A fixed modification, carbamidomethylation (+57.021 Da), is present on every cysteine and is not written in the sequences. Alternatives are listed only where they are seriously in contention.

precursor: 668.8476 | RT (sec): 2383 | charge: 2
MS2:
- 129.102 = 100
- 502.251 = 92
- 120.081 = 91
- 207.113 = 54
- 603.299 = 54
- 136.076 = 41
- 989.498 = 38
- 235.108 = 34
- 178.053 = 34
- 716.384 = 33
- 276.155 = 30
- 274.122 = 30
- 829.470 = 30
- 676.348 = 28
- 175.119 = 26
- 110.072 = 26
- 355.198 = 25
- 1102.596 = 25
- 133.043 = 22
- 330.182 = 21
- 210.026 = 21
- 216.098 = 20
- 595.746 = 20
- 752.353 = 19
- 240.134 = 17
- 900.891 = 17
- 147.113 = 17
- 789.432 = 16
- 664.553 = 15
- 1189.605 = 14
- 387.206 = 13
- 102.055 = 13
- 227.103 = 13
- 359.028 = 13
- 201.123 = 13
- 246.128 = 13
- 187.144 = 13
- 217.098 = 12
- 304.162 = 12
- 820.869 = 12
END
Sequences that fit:
#1 FSLCILTPEKE (secure)
PTMs: only the fixed ones | Formula: C60H97N13O19S | Monoisotopic mass: 1335.6744 Da | Precursor mass error: +4.6 ppm | Share of listed intensity explained: 55% | Bonds covered: 7 of 10 | Source protein: Myosin phosphatase Rho-interacting protein (MPRIP, Q6WCQ1) | Observed mass: 1335.681 Da
Annotation: 276.155 y2 | 502.251 y4 | 603.299 y5 | 716.384 y6 | 829.470 y7 | 989.498 y8 | 235.108 b2 | 217.098 b2-H2O | 330.182 b3-H2O | 207.113 a2 | 201.123 internal SL | 227.103 internal PE | 246.128 internal LC-CO | 274.122 internal LC | 355.198 internal PEK | 387.206 internal LCI | 102.055 E immonium | 120.081 F immonium | 133.043 C(cam) immonium

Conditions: The sample was taken from Homo sapiens. Experimental condition: strain: HUVEC; material: endothelial cell lysate immunoprecipitate; treatment: untreated; time: 0 min; method: nanoLC-MS/MS Q Exactive, label-free DDA. The experiment used HCD for fragmentation.